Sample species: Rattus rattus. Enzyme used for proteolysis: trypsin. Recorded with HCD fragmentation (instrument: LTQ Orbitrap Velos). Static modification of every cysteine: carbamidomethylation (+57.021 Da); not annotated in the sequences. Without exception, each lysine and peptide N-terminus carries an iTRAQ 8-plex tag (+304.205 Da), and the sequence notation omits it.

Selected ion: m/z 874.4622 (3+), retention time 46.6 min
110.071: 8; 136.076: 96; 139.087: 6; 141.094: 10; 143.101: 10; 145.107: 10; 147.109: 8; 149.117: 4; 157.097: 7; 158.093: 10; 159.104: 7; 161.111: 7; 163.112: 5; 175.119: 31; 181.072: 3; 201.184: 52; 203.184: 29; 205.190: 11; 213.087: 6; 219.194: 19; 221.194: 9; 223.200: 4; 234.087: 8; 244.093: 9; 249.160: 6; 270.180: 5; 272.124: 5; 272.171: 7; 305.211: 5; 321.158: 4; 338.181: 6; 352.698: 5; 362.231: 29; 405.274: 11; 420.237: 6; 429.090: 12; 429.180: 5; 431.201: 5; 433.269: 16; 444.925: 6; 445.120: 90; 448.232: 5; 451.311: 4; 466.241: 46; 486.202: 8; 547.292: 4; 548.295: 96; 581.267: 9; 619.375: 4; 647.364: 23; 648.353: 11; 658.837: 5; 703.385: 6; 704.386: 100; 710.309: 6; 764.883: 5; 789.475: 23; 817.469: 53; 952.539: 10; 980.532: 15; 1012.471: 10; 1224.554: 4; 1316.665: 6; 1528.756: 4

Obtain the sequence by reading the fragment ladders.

With m/z 874.4622 and charge 3+, the precursor has a neutral mass of 2620.365 Da.

y ladder, starting at 19.018 for water plus a proton, read from the C-terminus:
y1 175.119: +156.101 = R
y2 338.181: +163.062 = Y
y3 466.241: +128.060 = Q
y4 581.267: +115.026 = D
y5 710.309: +129.042 = E
y 1316.665: +606.356 = an unread stretch
y 1528.756: +212.091 = possibly D + P
Delta (MH+ - last y): 1092.62 = an unread stretch

b ladder (N-terminus first), start = proton (1.007):
b1 362.231: +361.224 = G with the terminal +304.21
b2 433.269: +71.038 = A
b3 548.295: +115.026 = D
b4 647.364: +99.069 = V
b5 704.386: +57.022 = G
b6 817.469: +113.083 = L/I
b7 980.532: +163.063 = Y

From b 980.532, y 1528.756 and the neutral mass: 113.09 = L/I

These singly charged ions give only part of the sequence: GADVGLYL<212.091><606.356>EDQYR. Any L could be I.

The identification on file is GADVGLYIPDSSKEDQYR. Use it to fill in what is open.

212.091: PD, 212.080 by calculation
606.356: SSK[+304.2054], 606.364 by calculation
Whole peptide: calculated 2620.359 Da, measured 2620.365.

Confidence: 99%
Ion assignments:
704.386  b5
548.295  b3
136.076  Y immonium
817.469  b6
466.241  y3
175.119  y1
362.231  b1
647.364  b4
789.475  a6
433.269  b2
980.532  b7
405.274  a2
952.539  a7
158.093  y1-NH3
581.267  y4
244.093  int. DQ
157.097  int. VG
710.309  y5
1316.665  y8
338.181  y2
213.087  int. PD
448.232  y3-H2O
764.883  y10++
272.124  int. DVG
270.180  int. VGL
658.837  y8++
305.211  cleaved tag
1528.756  y10
619.375  a4
321.158  y2-NH3